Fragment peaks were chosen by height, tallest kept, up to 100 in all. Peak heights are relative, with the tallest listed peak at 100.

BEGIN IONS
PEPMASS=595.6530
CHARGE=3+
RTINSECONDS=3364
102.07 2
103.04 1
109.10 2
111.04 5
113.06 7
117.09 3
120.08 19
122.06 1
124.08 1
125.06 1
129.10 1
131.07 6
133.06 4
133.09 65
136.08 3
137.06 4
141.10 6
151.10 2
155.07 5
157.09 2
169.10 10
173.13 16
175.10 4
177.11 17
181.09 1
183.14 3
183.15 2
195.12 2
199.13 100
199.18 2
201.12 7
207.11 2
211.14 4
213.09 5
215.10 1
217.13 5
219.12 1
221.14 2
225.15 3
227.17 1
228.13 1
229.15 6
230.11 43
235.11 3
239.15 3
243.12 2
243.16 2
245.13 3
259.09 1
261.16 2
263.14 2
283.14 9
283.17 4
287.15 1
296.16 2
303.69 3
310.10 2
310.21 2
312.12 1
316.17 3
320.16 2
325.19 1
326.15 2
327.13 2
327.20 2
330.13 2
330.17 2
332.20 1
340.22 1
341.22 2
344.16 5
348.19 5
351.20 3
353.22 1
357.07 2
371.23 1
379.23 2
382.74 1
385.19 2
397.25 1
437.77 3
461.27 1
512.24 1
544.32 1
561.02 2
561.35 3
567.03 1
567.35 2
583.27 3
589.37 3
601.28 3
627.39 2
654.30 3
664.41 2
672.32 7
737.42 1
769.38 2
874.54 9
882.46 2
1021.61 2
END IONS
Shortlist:
* SLEEAAAPLVSFLLNPN | confident
Molecular formula: C81H129N19O26
Backbone bonds with an ion: 9 of 16
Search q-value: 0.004
Protein match: Eukaryotic translation initiation factor 3 subunit E (TIF3E1, Q9C5Z3)
Residues: 88-104
Species: Arabidopsis thaliana
Termini: one end was not made by the enzyme
Labelled peaks:
  120.08 immonium F
  133.06 y1
  173.13 a2
  201.12 b2
  213.09 y2-NH3
  230.11 y2
  310.21 int. PLV
  312.12 int. EEA-H2O
  325.19 int. LNP
  326.15 y3-H2O
  327.13 y3-NH3
  330.13 int. EEA
  330.17 b3
  341.22 int. LLN
  344.16 y3
  348.19 int. SFL
  353.22 int. AAPL
  397.25 int. PLVS
  461.27 int. SFLL
  512.24 b5-H2O
  583.27 b6-H2O
  601.28 b6
  654.30 b7-H2O
  672.32 b7
  769.38 b8
  882.46 b9

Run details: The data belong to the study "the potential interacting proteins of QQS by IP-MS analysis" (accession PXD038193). The biological source of the sample is Arabidopsis thaliana. Conditions of this sample: material: anthers; time: flower stage 12-15; genotype: QQS overexpression (35S:QQS-Flag); extract: anti-FLAG immunoprecipitation. Proteins were digested with trypsin. The instrument in this experiment was LTQ; ions were fragmented by HCD.